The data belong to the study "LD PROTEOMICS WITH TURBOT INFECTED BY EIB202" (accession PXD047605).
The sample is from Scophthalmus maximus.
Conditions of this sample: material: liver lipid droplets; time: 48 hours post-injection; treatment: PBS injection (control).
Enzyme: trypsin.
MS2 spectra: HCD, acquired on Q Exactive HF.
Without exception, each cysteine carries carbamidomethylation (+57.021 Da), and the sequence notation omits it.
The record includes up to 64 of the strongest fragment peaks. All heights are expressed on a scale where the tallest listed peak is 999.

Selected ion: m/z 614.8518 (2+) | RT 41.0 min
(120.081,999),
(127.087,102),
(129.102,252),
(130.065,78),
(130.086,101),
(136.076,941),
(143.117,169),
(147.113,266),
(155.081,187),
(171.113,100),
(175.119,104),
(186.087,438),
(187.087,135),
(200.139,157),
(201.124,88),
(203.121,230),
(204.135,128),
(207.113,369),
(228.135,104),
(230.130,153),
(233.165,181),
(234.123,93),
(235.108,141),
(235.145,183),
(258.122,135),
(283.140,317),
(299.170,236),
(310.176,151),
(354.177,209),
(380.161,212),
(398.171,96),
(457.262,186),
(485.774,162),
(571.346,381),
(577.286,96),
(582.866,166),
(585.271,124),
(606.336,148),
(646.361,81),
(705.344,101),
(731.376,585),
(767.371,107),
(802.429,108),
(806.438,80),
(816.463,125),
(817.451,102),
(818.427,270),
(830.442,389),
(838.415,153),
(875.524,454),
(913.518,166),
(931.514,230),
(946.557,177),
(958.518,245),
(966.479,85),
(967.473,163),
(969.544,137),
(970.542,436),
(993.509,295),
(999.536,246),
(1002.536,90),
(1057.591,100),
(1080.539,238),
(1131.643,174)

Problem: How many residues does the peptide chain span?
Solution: 11 residues long.

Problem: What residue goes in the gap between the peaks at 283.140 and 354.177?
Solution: The residue mass of alanine (A) is 71.037, which matches the gap of 71.037.

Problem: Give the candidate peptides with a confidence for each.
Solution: PGQAPELLIYK (confidence 0.99)

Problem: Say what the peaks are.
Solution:
127.09: a2
129.10: y1-H2O
130.09: y1-NH3
136.08: imm Y
147.11: y1
155.08: b2
283.14: b3
310.18: y2
354.18: b4
606.34: parent-NH3++
806.44: b8
875.52: y7
946.56: y8
1057.59: y9-NH3
1131.64: y10

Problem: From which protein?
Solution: Immunoglobulin V-set domain-containing protein (A0A8D3DX04), residues 124 to 134; it is shared, with other genes numbering 1.